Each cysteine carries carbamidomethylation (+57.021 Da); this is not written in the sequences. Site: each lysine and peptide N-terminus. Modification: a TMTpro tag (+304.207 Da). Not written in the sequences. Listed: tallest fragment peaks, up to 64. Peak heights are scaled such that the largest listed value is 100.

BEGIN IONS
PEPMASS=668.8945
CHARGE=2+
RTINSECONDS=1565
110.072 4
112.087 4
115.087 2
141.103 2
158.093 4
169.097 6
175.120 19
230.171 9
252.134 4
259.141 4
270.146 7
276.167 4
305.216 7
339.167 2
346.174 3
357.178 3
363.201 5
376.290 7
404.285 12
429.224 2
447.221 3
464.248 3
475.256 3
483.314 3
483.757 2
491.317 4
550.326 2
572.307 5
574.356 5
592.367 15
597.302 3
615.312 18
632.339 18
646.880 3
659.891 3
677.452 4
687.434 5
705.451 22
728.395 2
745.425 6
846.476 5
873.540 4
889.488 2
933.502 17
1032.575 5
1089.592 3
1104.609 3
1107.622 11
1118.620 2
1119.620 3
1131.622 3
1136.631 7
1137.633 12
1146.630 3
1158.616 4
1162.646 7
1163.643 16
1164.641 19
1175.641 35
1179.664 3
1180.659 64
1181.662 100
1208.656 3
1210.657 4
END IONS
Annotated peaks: y(1) +R (175.12) | y(2) +T (276.17) | y(3) +S (363.20) | y(4) +T (464.25) | y(6) +PA (632.34) | y(7) +L (745.43) | y(8) +T (846.48) | y(9) +S (933.50) | b(1) +V (404.29) | b(2) +S (491.32) | b(3) +T (592.37) | b(4) +L (705.45) | b(6) +PA (873.54) | y(1)-17 (158.09) | y(2)-17 (259.14) | y(3)-17 (346.17) | y(4)-17 (447.22) | y(6)-17 (615.31) | y(7)-17 (728.40) | b(3)-18 (574.36) | b(4)-18 (687.43) | a(1) (376.29) | a(4) (677.45) | precursor-18(2+) (659.89) | int(PAT-18) (252.13) | int(PAT) (270.15) | int(PATS) (357.18) | immonium R-17 (112.09) | whole tag (305.22)
Call: VSTLPATSTR (secure, 99%)
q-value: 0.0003
Observed mass: 1335.774 Da
Residues the ladder does not order: P5-A6

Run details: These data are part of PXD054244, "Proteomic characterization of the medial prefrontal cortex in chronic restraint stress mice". This one is from Mus musculus. Conditions of this sample: material: medial prefrontal cortex. The peptides come from proteins digested with trypsin. Source instrument: Orbitrap Fusion Lumos.